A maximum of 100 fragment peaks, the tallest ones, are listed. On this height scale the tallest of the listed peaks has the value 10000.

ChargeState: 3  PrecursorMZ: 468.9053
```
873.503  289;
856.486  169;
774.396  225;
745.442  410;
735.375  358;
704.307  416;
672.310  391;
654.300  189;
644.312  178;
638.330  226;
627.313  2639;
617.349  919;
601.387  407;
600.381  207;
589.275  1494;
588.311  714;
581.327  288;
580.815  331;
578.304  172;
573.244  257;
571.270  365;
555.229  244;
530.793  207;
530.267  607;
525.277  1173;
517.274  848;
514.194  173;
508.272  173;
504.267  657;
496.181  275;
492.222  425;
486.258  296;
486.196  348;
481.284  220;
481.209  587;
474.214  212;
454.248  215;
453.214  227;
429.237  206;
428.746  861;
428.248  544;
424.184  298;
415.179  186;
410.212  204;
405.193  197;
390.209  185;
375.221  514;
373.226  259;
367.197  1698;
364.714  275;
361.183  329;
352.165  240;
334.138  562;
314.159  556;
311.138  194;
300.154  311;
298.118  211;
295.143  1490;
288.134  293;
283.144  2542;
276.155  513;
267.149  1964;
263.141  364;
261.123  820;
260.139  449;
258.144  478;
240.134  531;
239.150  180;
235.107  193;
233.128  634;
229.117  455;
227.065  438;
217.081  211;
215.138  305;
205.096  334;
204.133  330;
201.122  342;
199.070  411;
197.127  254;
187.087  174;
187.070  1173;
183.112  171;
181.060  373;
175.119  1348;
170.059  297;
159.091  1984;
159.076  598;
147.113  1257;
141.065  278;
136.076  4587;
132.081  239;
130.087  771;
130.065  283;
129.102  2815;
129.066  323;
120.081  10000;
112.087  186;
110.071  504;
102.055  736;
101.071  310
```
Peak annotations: 147.113 -> y1; 276.155 -> y2; 375.221 -> y3; 504.267 -> y4; 617.349 -> y5; 745.442 -> y6; 373.226 -> y6++; 873.503 -> y7; 580.815 -> y9++; 638.330 -> y10++; 129.102 -> y1-H2O; 130.087 -> y1-NH3; 258.144 -> y2-H2O; 486.258 -> y4-H2O; 364.714 -> y6-NH3++; 856.486 -> y7-NH3; 428.248 -> y7-H2O++; 428.746 -> y7-NH3++; 227.065 -> b2-H2O; 514.194 -> b4-H2O; 102.055 -> a1; 217.081 -> a2; 101.071 -> imm Q; 159.091 -> imm W
Likeliest peptide: EDTWQKLEVEK - 99%
Mods: none
Matched intensity: 23%
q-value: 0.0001
From protein: Chymase (Cma1, P21844)
Protein's organism: Mus musculus
Precursor neutral mass: 1403.694 Da
Residues whose order the peaks leave open: T3-W4

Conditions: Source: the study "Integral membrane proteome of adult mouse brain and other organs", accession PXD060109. The specimen is from Mus musculus. Experimental condition: genotype: wild type; material: skeletal muscle; extract: integral membrane fraction (carbonate-extracted); time: adult. Protein cleavage by trypsin.